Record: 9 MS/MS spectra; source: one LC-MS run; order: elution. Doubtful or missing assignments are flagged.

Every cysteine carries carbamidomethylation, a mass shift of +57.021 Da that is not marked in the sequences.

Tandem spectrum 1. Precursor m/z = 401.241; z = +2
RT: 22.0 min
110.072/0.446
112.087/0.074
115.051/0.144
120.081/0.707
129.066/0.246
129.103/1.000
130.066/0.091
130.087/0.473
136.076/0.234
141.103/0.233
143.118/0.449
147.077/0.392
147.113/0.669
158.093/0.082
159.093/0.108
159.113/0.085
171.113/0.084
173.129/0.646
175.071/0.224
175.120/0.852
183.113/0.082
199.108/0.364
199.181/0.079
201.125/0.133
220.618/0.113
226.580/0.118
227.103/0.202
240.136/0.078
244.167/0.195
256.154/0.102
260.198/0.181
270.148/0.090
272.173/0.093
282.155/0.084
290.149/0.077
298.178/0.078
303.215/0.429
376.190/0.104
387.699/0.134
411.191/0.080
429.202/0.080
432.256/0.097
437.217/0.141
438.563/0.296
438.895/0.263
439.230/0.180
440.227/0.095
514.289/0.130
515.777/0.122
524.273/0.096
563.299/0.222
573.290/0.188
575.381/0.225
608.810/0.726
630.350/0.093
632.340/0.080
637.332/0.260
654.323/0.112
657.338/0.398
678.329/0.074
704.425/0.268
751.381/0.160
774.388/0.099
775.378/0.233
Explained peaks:
* 129.103 = y1-H2O
* 130.087 = y1-NH3
* 147.113 = y1
* 199.108 = a2
* 227.103 = b2
* 260.198 = y2
* 411.191 = b4-H2O
* 429.202 = b4
* 524.273 = b5-H2O
* 575.381 = y5
* 704.425 = y6
Matches:
  PETTLLK - fairly confident
Organism: Arabidopsis thaliana

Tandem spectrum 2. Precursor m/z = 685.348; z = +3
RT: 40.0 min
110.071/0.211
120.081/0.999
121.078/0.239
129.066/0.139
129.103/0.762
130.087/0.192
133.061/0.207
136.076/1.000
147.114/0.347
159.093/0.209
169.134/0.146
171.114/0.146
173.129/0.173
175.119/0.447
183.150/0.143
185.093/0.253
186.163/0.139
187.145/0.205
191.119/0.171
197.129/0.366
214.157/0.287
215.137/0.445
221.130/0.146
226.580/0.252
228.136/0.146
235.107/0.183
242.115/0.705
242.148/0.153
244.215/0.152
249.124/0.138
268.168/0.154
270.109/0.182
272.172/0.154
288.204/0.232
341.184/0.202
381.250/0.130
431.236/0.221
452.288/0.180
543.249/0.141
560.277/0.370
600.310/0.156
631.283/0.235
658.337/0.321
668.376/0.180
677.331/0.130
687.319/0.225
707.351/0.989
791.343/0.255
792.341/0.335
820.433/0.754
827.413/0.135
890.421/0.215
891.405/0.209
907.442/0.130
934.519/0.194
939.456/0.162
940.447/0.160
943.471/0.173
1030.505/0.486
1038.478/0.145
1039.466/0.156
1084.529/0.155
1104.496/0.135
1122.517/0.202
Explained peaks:
* 120.081 = F immonium
* 136.076 = Y immonium
* 175.119 = y1
* 214.157 = a2
* 242.148 = b2
* 431.236 = y3
* 543.249 = y4-NH3
* 560.277 = y4
* 631.283 = b5-NH3
* 707.351 = y5
* 820.433 = y6
* 891.405 = b7
* 940.447 = b15^2
* 1104.496 = b9-NH3
Matches:
  QLENYKN(+0.98)ETILFEQQR - tentative
  QLEN(+0.98)YKNETILFEQQR - doubtful
The site of the modification is ambiguous.

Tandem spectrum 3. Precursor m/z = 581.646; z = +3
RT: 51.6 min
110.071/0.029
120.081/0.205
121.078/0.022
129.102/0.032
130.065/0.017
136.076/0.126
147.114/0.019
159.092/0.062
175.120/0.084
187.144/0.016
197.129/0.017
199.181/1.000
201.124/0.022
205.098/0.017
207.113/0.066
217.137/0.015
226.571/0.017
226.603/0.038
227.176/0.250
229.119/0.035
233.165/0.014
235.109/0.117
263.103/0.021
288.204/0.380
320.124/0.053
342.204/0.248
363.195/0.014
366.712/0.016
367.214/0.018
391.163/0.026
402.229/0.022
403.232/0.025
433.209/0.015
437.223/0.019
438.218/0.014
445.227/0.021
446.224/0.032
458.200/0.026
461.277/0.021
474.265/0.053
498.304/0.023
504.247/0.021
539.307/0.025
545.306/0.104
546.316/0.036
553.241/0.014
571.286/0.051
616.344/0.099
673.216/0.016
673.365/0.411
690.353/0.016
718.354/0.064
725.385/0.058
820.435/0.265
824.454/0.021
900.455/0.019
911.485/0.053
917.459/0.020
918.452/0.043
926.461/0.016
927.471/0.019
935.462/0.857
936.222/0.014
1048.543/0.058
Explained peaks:
* 110.071 = H immonium
* 120.081 = F immonium
* 159.092 = W immonium
* 175.120 = y1
* 363.195 = y5^2
* 458.200 = b4
* 539.307 = y4
* 571.286 = b5
* 718.354 = b6
* 725.385 = y5
* 824.454 = y6
* 900.455 = b8-H2O
* 911.485 = y7
Matches:
  RGEDIFISVWNLHR as its M+1 isotope - fairly confident

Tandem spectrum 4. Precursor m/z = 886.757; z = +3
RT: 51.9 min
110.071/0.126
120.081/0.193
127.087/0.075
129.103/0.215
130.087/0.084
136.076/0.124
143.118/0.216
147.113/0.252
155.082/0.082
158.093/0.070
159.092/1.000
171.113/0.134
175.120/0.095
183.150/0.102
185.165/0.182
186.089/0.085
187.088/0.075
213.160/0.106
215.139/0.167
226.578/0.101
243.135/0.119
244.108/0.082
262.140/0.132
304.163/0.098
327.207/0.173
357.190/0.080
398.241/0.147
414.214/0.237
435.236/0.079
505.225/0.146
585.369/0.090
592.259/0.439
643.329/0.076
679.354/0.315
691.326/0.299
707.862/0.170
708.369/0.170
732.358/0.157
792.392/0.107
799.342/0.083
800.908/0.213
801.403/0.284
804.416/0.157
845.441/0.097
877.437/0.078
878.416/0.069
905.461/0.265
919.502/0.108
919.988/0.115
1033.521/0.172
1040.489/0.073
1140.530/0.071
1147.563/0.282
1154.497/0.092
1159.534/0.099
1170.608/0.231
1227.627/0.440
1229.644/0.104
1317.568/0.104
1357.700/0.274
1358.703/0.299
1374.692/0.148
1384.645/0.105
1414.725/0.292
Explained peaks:
* 110.071 = H immonium
* 129.103 = y1-H2O
* 130.087 = y1-NH3
* 147.113 = y1
* 215.139 = a2
* 243.135 = b2
* 643.329 = y5
* 1040.489 = b10
* 1159.534 = y9
Matches:
  LETARPEGGELDDICDQIHEVMK as its M+3 isotope - tentative

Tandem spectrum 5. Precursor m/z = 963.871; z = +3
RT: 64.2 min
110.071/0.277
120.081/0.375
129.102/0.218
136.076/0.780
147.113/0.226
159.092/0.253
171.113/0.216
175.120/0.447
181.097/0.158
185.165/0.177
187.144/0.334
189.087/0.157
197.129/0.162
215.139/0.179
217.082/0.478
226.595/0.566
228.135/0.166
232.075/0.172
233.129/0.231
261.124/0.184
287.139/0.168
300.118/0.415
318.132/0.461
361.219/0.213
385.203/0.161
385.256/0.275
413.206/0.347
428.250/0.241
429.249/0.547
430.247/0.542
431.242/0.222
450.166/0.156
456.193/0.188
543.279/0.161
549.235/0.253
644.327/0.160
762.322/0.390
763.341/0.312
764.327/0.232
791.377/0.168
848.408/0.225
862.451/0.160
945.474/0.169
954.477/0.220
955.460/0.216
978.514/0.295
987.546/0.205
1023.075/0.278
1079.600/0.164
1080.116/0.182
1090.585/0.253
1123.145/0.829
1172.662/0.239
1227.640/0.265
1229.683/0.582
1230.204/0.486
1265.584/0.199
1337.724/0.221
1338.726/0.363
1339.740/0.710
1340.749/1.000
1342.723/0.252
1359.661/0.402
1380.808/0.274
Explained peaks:
* 110.071 = H immonium
* 175.120 = y1
* 189.087 = a2
* 217.082 = b2
* 228.135 = internal LGG
* 300.118 = b3-H2O
* 318.132 = b3
* 385.256 = y3
* 413.206 = b4-H2O
* 428.250 = internal TINV
* 644.327 = b6
* 987.546 = y19^2
* 1023.075 = y20^2
* 1079.600 = y21^2
* 1123.145 = y22^2
* 1172.662 = y23^2
* 1229.683 = y24^2
* 1380.808 = y13
Matches:
  SETINVSLANAGHTLGGAEVELVLKPLR as its M+1 isotope - fairly confident

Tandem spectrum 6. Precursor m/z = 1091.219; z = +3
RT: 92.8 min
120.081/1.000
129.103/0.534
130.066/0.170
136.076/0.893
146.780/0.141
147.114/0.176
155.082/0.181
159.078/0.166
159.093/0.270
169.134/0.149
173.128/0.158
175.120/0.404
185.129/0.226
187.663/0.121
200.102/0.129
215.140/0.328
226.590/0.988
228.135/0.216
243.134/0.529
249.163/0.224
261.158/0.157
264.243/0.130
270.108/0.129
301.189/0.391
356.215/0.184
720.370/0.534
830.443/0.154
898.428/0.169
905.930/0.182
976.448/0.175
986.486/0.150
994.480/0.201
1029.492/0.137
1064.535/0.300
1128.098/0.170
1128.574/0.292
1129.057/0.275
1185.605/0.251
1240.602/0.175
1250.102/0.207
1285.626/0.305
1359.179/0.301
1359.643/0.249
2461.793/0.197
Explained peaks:
* 120.081 = F immonium
* 175.120 = y1
* 215.140 = a2
* 243.134 = b2
* 301.189 = internal KAT
* 356.215 = b3
* 830.443 = y7
* 1064.535 = y19^2
* 1129.057 = y20^2
* 1185.605 = y21^2
* 1250.102 = y22^2
* 1285.626 = y23^2
* 1359.179 = y24^2
Matches:
  LELAQFAELEAFSQ(+0.98)FSSDLDKATQNQLAR - tentative
  LELAQFAELEAFSQFSSDLDKATQN(+0.98)QLAR - doubtful
  LELAQFAELEAFSQFSSDLDKATQNQ(+0.98)LAR - doubtful
  LELAQFAELEAFSQFSSDLDKATQ(+0.98)NQLAR - doubtful
The site of the modification is ambiguous.

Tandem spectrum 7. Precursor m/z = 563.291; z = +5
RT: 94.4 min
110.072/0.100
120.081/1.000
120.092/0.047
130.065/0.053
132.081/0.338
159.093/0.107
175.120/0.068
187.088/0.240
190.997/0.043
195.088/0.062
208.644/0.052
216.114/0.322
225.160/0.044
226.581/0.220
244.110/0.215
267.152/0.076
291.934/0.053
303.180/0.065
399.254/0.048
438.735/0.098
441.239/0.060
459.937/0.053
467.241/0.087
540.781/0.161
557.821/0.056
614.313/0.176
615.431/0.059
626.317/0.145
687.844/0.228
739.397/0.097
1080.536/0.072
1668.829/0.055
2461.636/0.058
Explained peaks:
* 110.072 = H immonium
* 120.081 = F immonium
* 159.093 = W immonium
* 175.120 = y1
* 195.088 = internal GH
* 216.114 = a2
* 244.110 = b2
* 303.180 = y3
* 438.735 = y7^2
* 467.241 = y8^2
* 540.781 = y9^2
* 614.313 = y10^2
* 626.317 = y5
* 687.844 = y11^2
* 739.397 = y6
* 1080.536 = y9
Matches:
  GWFTFGHASFALLFFFGHIWHGAR as its M+3 isotope - fairly confident
Organism: Arabidopsis thaliana

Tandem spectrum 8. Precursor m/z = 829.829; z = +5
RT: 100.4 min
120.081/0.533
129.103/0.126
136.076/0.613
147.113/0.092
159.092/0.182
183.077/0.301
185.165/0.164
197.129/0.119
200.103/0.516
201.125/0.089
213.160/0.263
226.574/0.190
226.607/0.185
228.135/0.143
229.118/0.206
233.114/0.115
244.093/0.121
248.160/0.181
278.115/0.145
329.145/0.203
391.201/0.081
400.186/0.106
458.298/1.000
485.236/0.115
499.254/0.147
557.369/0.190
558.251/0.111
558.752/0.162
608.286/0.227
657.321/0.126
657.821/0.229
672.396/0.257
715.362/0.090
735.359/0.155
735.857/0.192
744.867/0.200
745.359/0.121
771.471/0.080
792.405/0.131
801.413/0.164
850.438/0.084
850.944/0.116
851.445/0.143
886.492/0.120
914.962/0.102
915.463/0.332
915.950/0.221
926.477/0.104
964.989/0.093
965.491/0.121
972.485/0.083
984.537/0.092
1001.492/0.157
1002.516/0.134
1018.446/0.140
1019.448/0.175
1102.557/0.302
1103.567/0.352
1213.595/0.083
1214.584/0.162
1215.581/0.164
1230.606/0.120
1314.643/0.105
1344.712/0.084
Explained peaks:
* 120.081 = F immonium
* 129.103 = y1-H2O
* 136.076 = Y immonium
* 147.113 = y1
* 183.077 = b2-NH3
* 185.165 = internal LV-CO
* 197.129 = internal VP
* 200.103 = b2
* 201.125 = internal VE-CO
* 213.160 = internal LV
* 228.135 = internal NI
* 229.118 = internal VE
* 244.093 = internal NE
* 248.160 = y2
* 278.115 = internal YN
* 329.145 = b3
* 391.201 = internal LYN
* 400.186 = b4
* 458.298 = y4
* 485.236 = internal INEQ
* 499.254 = b5
* 557.369 = y5
* 672.396 = y6
* 735.359 = b14-H2O^2
* 735.857 = b14-NH3^2
* 771.471 = y7
* 792.405 = y14-NH3^2
* 850.438 = b16^2
* 850.944 = b16^2 13C
* 851.445 = b16^2 13C2
* 886.492 = y8
* 914.962 = b17^2
* 926.477 = b9
* 1102.557 = y10
* 1103.567 = y10 13C
* 1213.595 = y11-NH3
Matches:
  AQEAVVN(+0.98)GRPFSETLVEVLYNINEQLQTDDVDVPLTK - fairly confident

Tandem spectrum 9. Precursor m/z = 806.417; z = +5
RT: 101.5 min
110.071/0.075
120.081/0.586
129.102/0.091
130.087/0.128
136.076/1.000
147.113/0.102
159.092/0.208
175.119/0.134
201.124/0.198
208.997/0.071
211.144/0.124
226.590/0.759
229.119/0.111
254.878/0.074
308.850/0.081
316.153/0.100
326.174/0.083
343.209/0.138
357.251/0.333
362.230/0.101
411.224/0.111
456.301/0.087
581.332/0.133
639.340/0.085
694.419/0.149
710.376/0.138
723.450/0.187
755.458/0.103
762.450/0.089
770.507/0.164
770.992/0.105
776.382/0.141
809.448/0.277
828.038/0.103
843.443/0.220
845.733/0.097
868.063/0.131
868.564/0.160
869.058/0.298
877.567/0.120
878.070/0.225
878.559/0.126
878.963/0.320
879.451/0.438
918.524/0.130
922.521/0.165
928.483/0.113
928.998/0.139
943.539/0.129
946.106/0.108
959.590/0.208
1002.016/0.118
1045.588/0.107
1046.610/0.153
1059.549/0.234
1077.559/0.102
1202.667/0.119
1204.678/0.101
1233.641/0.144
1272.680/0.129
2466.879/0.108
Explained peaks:
* 120.081 = F immonium
* 175.119 = y1
* 201.124 = a2
* 229.119 = b2
* 316.153 = internal LSD
* 326.174 = b3
* 343.209 = y3
* 362.230 = y7^2
* 411.224 = internal PLAE
* 456.301 = y4
* 581.332 = internal PLAEAV
* 639.340 = b6
* 710.376 = b7
* 723.450 = y7
* 809.448 = b8
* 843.443 = y15^2
* 878.963 = y16^2
* 922.521 = b9
* 928.483 = y17^2
* 1002.016 = y18^2
* 1059.549 = y19^2
Matches:
  LDPLAEAVLLSDLDQDTVDFVANFDNSQKEPAVLPAR as its M+2 isotope - fairly confident

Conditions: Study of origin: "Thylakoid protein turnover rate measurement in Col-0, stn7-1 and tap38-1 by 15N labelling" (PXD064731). Sample species: Arabidopsis thaliana. Cleavage enzyme: trypsin. Instrument: Orbitrap Exploris 240, HCD.